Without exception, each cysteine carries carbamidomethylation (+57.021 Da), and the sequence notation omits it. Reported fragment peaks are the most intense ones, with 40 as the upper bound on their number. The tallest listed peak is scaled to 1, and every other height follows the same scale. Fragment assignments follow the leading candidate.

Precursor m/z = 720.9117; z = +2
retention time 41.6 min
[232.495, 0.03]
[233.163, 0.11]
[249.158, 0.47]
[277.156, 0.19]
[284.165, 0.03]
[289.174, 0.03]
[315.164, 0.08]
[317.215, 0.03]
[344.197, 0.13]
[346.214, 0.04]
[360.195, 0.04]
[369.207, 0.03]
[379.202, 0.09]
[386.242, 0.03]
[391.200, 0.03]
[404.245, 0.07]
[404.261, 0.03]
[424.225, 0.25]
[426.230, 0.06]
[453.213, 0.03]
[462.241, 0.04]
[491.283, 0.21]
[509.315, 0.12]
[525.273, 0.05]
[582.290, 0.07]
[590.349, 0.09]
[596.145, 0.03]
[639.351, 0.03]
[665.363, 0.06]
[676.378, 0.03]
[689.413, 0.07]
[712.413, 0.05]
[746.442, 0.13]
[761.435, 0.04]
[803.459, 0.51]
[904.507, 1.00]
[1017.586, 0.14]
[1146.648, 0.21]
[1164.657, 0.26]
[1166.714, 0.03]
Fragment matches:
317.215: y3
404.245: y4
491.283: y5
590.349: y6
689.413: y7
746.442: y8
803.459: y9
904.507: y10
1017.586: y11
1164.657: y12
277.156: b2
424.225: b3
386.242: y4-18
1146.648: y12-18
249.158: a2
315.164: int TGGV
Best match: YIFITGGVVSSLGK [very strong]
Mods: none
Calculated mass: 1439.8024 Da
Mass error: +4.5 ppm
Species: Caulobacter vibrioides
Residues whose order the peaks leave open: Y1-I2, L12-K14

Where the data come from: Species of origin: Caulobacter vibrioides NA1000. The sample: strain: NA1000; material: whole cells. Protein cleavage by trypsin. Run on timsTOF Pro.